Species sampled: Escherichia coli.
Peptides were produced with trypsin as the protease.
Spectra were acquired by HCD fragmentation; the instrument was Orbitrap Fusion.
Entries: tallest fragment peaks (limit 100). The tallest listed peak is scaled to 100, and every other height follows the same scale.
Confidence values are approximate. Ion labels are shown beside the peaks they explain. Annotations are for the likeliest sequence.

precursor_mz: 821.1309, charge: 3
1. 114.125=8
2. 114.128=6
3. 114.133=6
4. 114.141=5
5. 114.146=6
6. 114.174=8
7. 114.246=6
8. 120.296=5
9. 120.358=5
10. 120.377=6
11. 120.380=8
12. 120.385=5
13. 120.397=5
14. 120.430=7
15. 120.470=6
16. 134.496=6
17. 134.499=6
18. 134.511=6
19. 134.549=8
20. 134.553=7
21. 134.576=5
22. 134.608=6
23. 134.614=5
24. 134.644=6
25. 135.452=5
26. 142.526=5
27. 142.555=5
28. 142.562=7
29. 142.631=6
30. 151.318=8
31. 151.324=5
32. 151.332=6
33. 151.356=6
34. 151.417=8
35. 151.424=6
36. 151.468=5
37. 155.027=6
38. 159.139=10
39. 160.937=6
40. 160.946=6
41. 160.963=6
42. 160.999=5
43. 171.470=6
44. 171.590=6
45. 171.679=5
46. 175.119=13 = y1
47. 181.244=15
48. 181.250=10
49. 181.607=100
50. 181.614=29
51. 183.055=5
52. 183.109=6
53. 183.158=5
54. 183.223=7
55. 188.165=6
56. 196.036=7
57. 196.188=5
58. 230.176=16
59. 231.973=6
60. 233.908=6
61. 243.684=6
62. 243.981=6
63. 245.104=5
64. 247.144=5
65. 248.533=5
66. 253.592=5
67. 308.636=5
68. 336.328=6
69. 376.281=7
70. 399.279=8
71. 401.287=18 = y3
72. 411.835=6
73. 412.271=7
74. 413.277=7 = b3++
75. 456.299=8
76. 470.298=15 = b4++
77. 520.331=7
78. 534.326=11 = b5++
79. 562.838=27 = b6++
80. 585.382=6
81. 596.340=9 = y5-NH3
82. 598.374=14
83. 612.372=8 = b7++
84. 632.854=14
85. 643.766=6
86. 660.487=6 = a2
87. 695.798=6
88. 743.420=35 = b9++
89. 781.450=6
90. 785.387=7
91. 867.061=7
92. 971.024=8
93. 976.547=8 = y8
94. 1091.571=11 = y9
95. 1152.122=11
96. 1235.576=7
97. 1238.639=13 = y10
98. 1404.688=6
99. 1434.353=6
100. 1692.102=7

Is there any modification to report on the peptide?
Yes, it bears a TMT 6/10/11-plex tag on the N-terminus and a TMT 6/10/11-plex tag on K1.

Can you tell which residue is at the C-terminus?
Arginine (R).

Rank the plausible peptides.
#1 (+229.16)-K(+229.16)THNQGVFDVYTPDILR [almost certain]

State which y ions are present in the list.
y1, y3, y8, y9 and y10.

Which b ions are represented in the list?
b3, b4, b5, b6, b7 and b9.

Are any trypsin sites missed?
After K1; 1 in total.